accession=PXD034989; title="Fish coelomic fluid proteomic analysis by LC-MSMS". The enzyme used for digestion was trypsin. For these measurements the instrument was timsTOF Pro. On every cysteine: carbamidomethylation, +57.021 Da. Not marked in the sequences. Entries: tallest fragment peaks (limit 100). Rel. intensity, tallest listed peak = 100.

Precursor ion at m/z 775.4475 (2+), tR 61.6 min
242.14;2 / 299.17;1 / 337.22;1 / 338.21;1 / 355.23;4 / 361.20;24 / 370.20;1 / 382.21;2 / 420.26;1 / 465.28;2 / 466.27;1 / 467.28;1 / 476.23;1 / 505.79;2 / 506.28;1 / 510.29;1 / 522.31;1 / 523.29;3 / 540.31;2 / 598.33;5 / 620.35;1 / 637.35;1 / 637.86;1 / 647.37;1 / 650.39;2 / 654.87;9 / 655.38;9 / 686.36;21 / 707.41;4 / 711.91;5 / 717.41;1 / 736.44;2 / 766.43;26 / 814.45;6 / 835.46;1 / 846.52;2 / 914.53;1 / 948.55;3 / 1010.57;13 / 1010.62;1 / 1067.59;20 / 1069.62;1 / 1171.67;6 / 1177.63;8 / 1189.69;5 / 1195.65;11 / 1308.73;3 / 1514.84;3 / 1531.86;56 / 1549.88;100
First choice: QLLQGPVKPLDWR (prob. 99%)
Elemental formula: C72H116N20O18 | Theoretical neutral mass: 1548.8776 Da | Precursor mass error: +1.8 ppm | Matched intensity: 77% | Backbone bonds with an ion: 8 of 12 | Measured neutral mass: 1548.880 Da | Order not fixed by the main ion series: Q1-L2, P6-V7, P9-L10, W12-R13
Marked peaks: 361.20 (y2); 476.23 (y3); 686.36 (y5); 814.45 (y6); 1010.57 (y8); 505.79 (y8++); 1067.59 (y9); 1195.65 (y10); 598.33 (y10++); 1308.73 (y11); 654.87 (y11++); 355.23 (b3); 540.31 (b5); 736.44 (b7); 1189.69 (b11); 1177.63 (y10-H2O); 337.22 (b3-H2O); 338.21 (b3-NH3); 465.28 (b4-H2O); 466.27 (b4-NH3); 522.31 (b5-H2O); 523.29 (b5-NH3); 620.35 (b6-NH3); 846.52 (b8-H2O); 1171.67 (b11-H2O); 766.43 (precursor-H2O++); 1549.88 (precursor); 299.17 (internal LQG); 382.21 (internal QGPV); 650.39 (internal PVKPLD); 655.38 (y11++ isotope)